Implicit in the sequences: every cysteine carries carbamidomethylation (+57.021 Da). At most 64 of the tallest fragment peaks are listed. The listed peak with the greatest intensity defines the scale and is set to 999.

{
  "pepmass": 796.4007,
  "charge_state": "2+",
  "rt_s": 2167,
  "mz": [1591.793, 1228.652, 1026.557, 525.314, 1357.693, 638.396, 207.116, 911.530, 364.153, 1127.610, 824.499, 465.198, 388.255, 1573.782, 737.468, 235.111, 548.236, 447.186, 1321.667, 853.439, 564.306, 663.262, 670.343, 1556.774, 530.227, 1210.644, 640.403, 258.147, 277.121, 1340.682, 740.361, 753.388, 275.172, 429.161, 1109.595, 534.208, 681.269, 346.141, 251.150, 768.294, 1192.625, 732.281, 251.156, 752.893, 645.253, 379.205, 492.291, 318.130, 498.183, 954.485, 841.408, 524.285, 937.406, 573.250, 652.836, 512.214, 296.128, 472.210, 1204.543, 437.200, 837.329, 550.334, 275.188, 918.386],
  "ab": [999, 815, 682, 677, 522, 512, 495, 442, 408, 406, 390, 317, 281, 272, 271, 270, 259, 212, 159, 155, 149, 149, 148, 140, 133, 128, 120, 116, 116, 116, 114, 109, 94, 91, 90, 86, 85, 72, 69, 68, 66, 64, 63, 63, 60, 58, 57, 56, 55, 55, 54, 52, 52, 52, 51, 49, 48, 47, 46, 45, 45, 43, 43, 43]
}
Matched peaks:
y_9 1026.557
y_10 1127.610
y_10++ 564.306
y_11 1228.652
y_12 1357.693
y_13++ 752.893
b_2 235.111
b_3 364.153
b_4 465.198
y_7-NH3 853.439
y_10-H2O 1109.595
y_11-H2O 1210.644
y_12-NH3 1340.682
y_12-H2O++ 670.343
b_3-H2O 346.141
b_4-H2O 447.186
b_5-H2O 548.236
a_2 207.116
precursor 1591.793
int TVG 258.147
int FE 277.121
y_13++ isotope 753.388
Matches:
  SFETTVGYFGMKPK 90%
Elemental formula: C74H110N16O21S | Theoretical neutral mass: 1590.7752 Da | Error: +7.3 ppm | Intensity explained: 55% | Bond coverage: 5 of 13 | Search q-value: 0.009 | Precursor neutral mass: 1590.787 Da

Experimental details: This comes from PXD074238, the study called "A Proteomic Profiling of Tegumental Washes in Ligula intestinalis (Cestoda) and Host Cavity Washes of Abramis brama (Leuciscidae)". Experimental condition: extract: PBS wash with protease inhibitors. The proteins underwent trypsin digestion. Measurements were performed with timsTOF Pro as the instrument.